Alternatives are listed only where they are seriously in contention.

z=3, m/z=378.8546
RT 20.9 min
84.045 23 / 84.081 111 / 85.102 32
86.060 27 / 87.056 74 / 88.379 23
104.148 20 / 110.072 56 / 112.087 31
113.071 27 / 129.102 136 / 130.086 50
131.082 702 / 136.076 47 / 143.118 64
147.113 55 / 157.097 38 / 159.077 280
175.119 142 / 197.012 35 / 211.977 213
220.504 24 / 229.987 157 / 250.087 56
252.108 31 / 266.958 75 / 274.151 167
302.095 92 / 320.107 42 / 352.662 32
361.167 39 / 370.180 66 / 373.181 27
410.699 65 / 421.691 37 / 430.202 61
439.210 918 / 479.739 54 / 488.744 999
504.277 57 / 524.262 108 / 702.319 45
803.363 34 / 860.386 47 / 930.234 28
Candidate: SAVGTGDRSER 0.99
Modifications: none | Chemical formula: C43H75N17O19 | Monoisotopic mass: 1133.5425 Da | Precursor error: -0.5 ppm | Intensity explained: 71% | Bonds covered: 6 of 10 | Protein match: Peptide chain release factor 1 (prfA, P66018) | Position in protein: 293-303 | Residues the ladder does not order: T5-D7, R8-E10
Peaks accounted for: E-H2O immonium at 84.05; R-NH3 immonium at 112.09; int(VG-CO) at 129.10; a2 at 131.08; int(VG) at 157.10; b2 at 159.08; y1 at 175.12; y4(2+) at 274.15; prec-NH3(3+) at 373.18; y7(2+) at 410.70; y8-H2O(2+) at 430.20; y8(2+) at 439.21; y9-H2O(2+) at 479.74; y9(2+) at 488.74; y10(2+) at 524.26; y6-NH3 at 702.32; y7-NH3 at 803.36; y8-NH3 at 860.39

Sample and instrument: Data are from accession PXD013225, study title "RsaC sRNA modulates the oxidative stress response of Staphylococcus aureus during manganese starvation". Sampled organism(s): Staphylococcus aureus. Experimental condition: material: cytoplasmic proteins; method: label-free nanoLC-MS/MS. Enzymatic digestion was performed using trypsin.